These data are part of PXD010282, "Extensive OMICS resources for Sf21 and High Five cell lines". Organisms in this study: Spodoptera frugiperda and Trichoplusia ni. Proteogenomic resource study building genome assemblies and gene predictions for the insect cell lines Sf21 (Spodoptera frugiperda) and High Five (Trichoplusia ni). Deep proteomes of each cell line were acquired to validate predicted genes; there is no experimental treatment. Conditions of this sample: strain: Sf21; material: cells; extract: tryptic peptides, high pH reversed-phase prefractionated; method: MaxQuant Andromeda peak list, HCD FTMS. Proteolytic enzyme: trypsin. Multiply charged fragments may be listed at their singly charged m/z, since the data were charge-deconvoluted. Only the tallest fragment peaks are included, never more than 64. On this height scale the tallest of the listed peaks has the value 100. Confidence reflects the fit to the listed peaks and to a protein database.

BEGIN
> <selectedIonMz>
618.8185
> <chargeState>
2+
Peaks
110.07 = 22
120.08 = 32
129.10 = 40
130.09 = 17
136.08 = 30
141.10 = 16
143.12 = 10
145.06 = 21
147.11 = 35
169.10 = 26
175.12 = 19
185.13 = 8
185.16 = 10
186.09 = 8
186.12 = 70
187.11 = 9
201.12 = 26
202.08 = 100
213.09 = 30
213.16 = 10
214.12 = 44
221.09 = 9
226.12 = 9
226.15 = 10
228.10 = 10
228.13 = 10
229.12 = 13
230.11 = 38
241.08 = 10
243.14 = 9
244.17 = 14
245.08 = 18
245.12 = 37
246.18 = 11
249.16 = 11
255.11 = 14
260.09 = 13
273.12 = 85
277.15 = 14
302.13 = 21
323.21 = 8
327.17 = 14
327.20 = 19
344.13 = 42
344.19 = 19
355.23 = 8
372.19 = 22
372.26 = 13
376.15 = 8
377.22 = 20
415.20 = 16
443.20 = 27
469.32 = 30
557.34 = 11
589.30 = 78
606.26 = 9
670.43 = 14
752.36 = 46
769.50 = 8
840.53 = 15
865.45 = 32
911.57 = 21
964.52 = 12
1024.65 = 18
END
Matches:
#1 SGGAVIYPDMVK (0.99)
Mods: none
Calculated monoisotopic mass: 1235.6220 Da
Precursor error: +0.4 ppm
Intensity explained: 49%
Cleavages seen: 9 of 11
Stretches of unproven order: S1-G2, P8-D9
Labelled peaks:
* 129.10 = y1-H2O
* 130.09 = y1-NH3
* 136.08 = immonium Y
* 145.06 = b2
* 147.11 = y1
* 186.09 = internal-GGA
* 202.08 = b3
* 228.13 = internal-GAV
* 245.12 = a4
* 246.18 = y2
* 255.11 = b4-H2O
* 273.12 = b4
* 344.13 = internal-PDM
* 344.19 = a5
* 372.19 = b5
* 376.15 = internal-YPD
* 377.22 = y3
* 443.20 = internal-PDMV
* 589.30 = y5
* 752.36 = y6
* 865.45 = y7
* 964.52 = y8